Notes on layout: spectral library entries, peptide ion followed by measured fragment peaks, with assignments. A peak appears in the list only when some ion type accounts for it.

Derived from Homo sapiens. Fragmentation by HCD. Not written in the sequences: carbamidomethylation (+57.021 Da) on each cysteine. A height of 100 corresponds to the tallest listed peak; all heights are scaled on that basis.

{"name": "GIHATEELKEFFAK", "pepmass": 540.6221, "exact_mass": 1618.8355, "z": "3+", "x": [110.072, 120.082, 129.103, 130.087, 143.119, 147.114, 181.110, 200.140, 209.105, 218.151, 249.125, 277.120, 290.163, 308.174, 365.221, 379.212, 385.217, 406.177, 424.189, 439.195, 441.762, 483.920, 512.291, 552.286, 609.306, 621.328, 623.322, 641.333, 656.848, 720.334, 738.346, 769.428, 851.431, 882.513], "I": [54, 62, 100, 34, 33, 34, 11, 9, 45, 23, 14, 15, 46, 29, 14, 12, 7, 10, 8, 8, 13, 23, 20, 7, 9, 9, 19, 48, 14, 7, 16, 26, 12, 10], "ion": ["imm H", "imm F", "y1-18", "y1-17", "a2", "y1", "int. HA-28", "y2-18", "int. HA", "y2", "int. EF-28", "int. EF", "b3-18", "b3", "y3", "b4", "y6^2", "int. EFF-18", "int. EFF", "int. HATE", "y7^2", "y12^3", "y4", "int. KEFF", "b6", "y10^2", "y5-18", "y5", "y11^2", "b7-18", "b7", "y6", "b8", "y7"]}
Posterior probability: 99%